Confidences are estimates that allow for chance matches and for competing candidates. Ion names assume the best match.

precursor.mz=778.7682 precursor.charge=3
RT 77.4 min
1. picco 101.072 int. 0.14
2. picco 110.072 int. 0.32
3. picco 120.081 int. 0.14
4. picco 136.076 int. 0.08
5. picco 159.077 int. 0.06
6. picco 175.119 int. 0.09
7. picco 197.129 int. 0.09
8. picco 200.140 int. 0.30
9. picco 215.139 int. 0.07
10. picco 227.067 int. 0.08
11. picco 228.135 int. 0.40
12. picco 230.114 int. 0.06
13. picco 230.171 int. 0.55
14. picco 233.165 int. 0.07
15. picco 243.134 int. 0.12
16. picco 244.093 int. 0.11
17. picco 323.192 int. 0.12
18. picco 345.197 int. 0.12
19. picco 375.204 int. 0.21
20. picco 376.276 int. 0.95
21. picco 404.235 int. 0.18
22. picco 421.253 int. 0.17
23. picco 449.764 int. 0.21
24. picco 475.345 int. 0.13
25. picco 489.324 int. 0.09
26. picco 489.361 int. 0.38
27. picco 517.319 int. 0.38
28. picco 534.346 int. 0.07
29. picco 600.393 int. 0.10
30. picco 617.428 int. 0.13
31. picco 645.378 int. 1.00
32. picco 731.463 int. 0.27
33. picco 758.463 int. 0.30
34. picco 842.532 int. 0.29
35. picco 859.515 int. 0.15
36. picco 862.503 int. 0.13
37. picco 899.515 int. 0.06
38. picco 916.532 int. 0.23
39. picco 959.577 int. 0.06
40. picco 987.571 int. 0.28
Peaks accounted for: 376.276 -> y1 +K(tmt); 489.361 -> y2 +L; 731.463 -> y4 +NQ; 862.503 -> y5 +M; 404.235 -> b2 +(tmt)-SS; 517.319 -> b3 +I; 645.378 -> b4 +Q; 758.463 -> b5 +I; 859.515 -> b6 +T; 916.532 -> b7 +G; 987.571 -> b8 +A; 600.393 -> y3-NH3; 489.324 -> a3; 959.577 -> a8; 159.077 -> internal TG; 197.129 -> internal IT-H2O; 215.139 -> internal IT; 230.114 -> internal TGA; 243.134 -> internal LE; 244.093 -> internal DQ; 101.072 -> imm Q; 230.171 -> cleaved tag
Match: (tmt)-SSIQITGALEDQMNQLK(tmt) - firm
Modified residues: a TMT 6/10/11-plex tag on the N-terminus and a TMT 6/10/11-plex tag on K17
Elemental formula: C94[13C]8H174N24[15N]2O33S
Calculated monoisotopic mass: 2333.2666 Da
Mass error: +6.9 ppm
Backbone bonds with an ion: 11 of 16
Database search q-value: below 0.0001
Protein match: Alpha-actinin-2 (Actn2, Q9JI91)
Position in protein: 663-679
Protein's organism: Mus musculus
Observed mass: 2333.283 Da
Stretches of unproven order: S1-S2, L9-Q12, N14-Q15

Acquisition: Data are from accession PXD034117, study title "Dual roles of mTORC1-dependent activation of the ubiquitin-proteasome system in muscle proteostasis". Biological source: Mus musculus. Conditions of this sample: material: skeletal muscle. Enzyme used for proteolysis: trypsin. The instrument was Q Exactive HF.